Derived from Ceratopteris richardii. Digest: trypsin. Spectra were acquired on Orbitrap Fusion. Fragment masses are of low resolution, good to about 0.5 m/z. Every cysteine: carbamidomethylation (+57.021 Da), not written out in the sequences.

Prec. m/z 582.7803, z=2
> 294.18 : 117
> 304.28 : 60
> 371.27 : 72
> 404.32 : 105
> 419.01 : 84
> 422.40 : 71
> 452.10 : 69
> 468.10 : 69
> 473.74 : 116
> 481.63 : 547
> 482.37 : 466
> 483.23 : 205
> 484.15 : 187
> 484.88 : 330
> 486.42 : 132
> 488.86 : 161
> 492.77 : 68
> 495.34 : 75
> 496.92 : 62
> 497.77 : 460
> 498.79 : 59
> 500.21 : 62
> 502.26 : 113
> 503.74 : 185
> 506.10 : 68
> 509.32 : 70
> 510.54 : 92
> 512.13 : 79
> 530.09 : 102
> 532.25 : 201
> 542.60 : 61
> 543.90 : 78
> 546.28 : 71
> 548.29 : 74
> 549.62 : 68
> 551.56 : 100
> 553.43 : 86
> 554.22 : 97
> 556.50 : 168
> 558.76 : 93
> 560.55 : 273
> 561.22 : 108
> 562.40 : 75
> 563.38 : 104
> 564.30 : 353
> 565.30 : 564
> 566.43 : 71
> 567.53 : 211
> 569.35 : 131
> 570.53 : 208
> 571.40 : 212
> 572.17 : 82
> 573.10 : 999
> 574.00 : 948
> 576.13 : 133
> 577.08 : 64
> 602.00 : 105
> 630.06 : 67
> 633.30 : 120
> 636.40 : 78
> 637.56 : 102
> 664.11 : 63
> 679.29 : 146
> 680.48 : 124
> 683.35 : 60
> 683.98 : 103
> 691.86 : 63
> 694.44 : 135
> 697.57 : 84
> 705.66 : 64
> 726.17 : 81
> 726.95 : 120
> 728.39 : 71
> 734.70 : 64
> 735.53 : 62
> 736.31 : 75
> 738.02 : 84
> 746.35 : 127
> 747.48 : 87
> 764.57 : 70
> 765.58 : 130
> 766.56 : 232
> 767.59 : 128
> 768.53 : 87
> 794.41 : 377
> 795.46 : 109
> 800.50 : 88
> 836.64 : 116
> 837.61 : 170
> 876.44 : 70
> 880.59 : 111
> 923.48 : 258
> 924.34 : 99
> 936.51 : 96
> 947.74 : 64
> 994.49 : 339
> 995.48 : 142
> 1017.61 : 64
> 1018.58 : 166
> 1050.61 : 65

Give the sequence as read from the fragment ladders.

Precursor m/z 582.7803 at 2+ works out to 1163.546 Da neutral mass.

Start at 19.018 (water plus a proton) and follow the y series from the C-terminus:
y? 532.25: +513.23 = an unread stretch
y? 679.29: +147.04 = F
y? 794.41: +115.12 = D
y? 923.48: +129.07 = E
y? 994.49: +71.01 = A
Delta mass, final y ion to intact peptide (MH+): 170.06 = a gap consistent with A + V, or G + L/I

b series, read from the N-terminus, starting from a proton (1.007):
b? 371.27: +370.26 = an unread stretch
b? 633.30: +262.03 = a gap consistent with D + F, or D + M(+15.99), or M + M, or V + Y
b? 876.44: +243.14 = a gap consistent with D + K/Q, or E + N, or G + W, or R + S
b? 1018.58: +142.14 = possibly A + A
The last b ion falls 127.96 short of MH+ minus water, which corresponds to K/Q

Combined: (170.06 Da)AEDF(243.14 Da)(142.14 Da)(K/Q). These steps give only the mass of each gap.

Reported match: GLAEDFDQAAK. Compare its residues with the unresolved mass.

GL accounts for the 170.06 gap (calc. 170.106).
DQ accounts for the 243.14 gap (calc. 243.086).
AA accounts for the 142.14 gap (calc. 142.074).
Peptide mass: 1163.546 Da (calculated).

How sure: 0.99
Identified fragments:
mz,ion
371.27,b4
497.77,y9^2+
532.25,y5
633.30,b6
679.29,y6
794.41,y7
795.46,y7 isotope
876.44,b8
923.48,y8
924.34,y8 isotope
994.49,y9
995.48,y9 isotope
1018.58,b10